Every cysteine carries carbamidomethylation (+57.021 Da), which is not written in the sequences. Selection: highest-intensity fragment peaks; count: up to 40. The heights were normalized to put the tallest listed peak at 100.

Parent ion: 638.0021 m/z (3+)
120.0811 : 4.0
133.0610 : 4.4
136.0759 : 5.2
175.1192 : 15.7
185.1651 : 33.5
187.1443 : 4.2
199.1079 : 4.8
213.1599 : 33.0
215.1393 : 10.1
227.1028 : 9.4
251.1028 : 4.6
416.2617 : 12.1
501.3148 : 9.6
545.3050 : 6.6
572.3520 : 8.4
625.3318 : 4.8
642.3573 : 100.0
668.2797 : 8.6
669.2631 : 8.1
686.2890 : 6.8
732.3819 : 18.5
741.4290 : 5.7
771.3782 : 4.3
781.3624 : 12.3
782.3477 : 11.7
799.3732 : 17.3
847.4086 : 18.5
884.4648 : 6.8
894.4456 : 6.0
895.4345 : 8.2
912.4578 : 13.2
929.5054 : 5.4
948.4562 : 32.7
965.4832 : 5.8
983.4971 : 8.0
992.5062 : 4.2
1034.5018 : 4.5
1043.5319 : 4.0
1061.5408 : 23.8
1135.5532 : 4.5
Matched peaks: 175.12 -> y1 +R; 416.26 -> y3 +IQ; 545.31 -> y4 +E; 642.36 -> y5 +P; 741.43 -> y6 +V; 929.51 -> y8 +ST; 686.29 -> b5; 799.37 -> b6 +L; 912.46 -> b7 +L; 983.50 -> b8 +A; 625.33 -> y5-NH3; 668.28 -> b5-H2O; 669.26 -> b5-NH3; 781.36 -> b6-H2O; 782.35 -> b6-NH3; 894.45 -> b7-H2O; 895.43 -> b7-NH3; 965.48 -> b8-H2O; 771.38 -> a6; 884.46 -> a7; 199.11 -> internal PE-CO; 227.10 -> internal PE; 136.08 -> Y immonium
Peptide candidates:
- QYQHELLASTVPEIQR, probability 99%
PTMs: none
Molecular formula: C84H134N24O27
Intensity explained: 56%
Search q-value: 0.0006
Order not fixed by the main ion series: Q1-E5, S9-T10, I14-Q15

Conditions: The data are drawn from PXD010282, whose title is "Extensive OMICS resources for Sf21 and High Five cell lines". The study's record names Spodoptera frugiperda and Trichoplusia ni. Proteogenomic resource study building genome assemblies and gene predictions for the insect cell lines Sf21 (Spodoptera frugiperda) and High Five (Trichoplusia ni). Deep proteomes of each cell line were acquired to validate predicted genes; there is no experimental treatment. Recorded for this sample: strain: Sf21; material: cells; extract: tryptic peptides, high pH reversed-phase prefractionated; method: MaxQuant Andromeda peak list, HCD FTMS. Digestion protease: trypsin. Processing: isotope clusters collapsed and converted to charge 1; other peaks left as measured.